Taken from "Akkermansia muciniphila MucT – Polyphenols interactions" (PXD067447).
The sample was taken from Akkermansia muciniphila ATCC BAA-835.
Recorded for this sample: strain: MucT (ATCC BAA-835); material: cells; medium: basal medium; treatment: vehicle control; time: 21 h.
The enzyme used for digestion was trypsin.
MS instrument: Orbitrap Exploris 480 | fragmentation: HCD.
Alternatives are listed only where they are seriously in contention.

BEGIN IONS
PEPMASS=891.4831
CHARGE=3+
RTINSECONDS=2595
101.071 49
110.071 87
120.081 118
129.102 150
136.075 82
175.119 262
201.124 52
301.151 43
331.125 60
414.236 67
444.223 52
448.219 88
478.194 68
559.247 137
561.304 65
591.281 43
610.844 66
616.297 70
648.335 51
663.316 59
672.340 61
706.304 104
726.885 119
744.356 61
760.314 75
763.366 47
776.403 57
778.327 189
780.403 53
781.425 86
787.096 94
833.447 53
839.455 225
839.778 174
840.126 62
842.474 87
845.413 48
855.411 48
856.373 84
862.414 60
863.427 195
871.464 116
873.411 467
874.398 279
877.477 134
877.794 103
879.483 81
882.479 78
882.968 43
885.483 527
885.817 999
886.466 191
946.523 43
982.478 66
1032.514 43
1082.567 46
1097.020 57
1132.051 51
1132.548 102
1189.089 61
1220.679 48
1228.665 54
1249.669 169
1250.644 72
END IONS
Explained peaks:
m/z 175.12: y1 +R
m/z 561.30: y10^2+
m/z 1220.68: y11 +V
m/z 610.84: y11^2+
m/z 946.52: y16^2+
m/z 787.10: y20^3+
m/z 781.43: b7
m/z 726.89: b12^2+
m/z 1249.67: b22^2+
m/z 885.48: prec-H2O^3+
m/z 885.82: prec-NH3^3+
m/z 120.08: imm F
Matches:
* IAEVRPDRLIC(pam)DVLTEGVFGSRR (confidence 30%)